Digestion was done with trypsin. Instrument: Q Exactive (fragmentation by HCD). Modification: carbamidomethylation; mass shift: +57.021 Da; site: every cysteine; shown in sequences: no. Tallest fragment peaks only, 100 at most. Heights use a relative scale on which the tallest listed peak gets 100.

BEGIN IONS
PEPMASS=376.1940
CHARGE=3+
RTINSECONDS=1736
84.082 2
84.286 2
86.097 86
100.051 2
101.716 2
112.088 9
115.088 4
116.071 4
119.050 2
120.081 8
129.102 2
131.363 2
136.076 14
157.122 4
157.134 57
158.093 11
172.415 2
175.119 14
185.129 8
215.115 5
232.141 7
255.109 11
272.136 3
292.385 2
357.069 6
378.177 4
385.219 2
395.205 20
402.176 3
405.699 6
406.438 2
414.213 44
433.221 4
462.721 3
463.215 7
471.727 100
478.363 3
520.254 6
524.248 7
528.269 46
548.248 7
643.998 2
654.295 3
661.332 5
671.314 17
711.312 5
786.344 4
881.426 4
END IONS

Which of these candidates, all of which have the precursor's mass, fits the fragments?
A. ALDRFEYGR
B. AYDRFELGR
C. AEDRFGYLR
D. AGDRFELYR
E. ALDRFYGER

Best fit: A

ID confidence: high, 99%
Interpreted peaks: 86.097 is imm(L/I), 112.088 is imm(R-NH3), 120.081 is imm(F), 136.076 is imm(Y), 157.134 is a(2), 158.093 is y(1)-NH3, 175.119 is y(1), 185.129 is b(2), 215.115 is y(2)-NH3, 232.141 is y(2), 272.136 is int. DR, 378.177 is y(3)-NH3, 385.219 is int. LDR, 395.205 is y(3), 405.699 is y(6)-NH3++, 414.213 is y(6)++, 433.221 is int. RFE, 462.721 is y(7)-H2O++, 463.215 is y(7)-NH3++, 471.727 is y(7)++, 524.248 is y(4), 528.269 is y(8)++, 548.248 is int. DRFE, 654.295 is y(5)-NH3, 671.314 is y(5)